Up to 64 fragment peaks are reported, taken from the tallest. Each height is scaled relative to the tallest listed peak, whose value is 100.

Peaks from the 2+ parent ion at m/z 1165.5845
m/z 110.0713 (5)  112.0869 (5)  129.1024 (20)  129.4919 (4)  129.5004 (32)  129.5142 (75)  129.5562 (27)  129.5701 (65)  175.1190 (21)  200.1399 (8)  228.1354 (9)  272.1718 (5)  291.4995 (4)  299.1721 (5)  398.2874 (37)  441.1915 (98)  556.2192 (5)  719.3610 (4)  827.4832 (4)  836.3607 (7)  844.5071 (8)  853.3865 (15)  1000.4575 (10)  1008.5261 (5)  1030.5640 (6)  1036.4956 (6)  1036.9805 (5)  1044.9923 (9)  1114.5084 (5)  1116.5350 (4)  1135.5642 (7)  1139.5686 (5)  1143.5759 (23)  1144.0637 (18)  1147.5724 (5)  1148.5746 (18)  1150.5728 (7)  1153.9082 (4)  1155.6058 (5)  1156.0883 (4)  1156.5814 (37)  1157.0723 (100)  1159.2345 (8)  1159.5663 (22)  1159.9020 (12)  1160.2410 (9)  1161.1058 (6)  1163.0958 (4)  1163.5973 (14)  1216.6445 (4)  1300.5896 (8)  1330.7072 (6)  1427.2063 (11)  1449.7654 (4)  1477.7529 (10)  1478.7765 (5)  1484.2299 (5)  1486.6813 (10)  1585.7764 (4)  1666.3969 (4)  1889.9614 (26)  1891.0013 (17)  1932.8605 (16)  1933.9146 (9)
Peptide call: IKRPSYVWWNFPVTDYCR, very strong
PTMs: none; Molecular formula: C111H156N28O26S; Mass error: +3.4 ppm; Bond coverage: 10 of 17; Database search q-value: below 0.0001; Protein match: Hyalurononglucosaminidase (Amuc_0052, B2ULA9)
Annotation:
175.1190 y1
441.1915 y3
556.2192 y4
853.3865 y7
1000.4575 y8
1114.5084 y9
1300.5896 y10
1486.6813 y11
1932.8605 y15
1044.9923 y16 2+
398.2874 b3
844.5071 b7
1030.5640 b8
1216.6445 b9
1330.7072 b10
1477.7529 b11
1889.9614 b15
836.3607 y7-NH3
1036.4956 y16-NH3 2+
827.4832 b7-NH3
1156.5814 precursor-H2O 2+
1157.0723 precursor-NH3 2+
112.0869 immonium R-NH3

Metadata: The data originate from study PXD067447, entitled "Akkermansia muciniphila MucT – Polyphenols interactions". Sample: Akkermansia muciniphila ATCC BAA-835. Enzymatic digestion was performed using trypsin. The measurements used Orbitrap Exploris 480 as the mass spectrometer and HCD for fragmentation.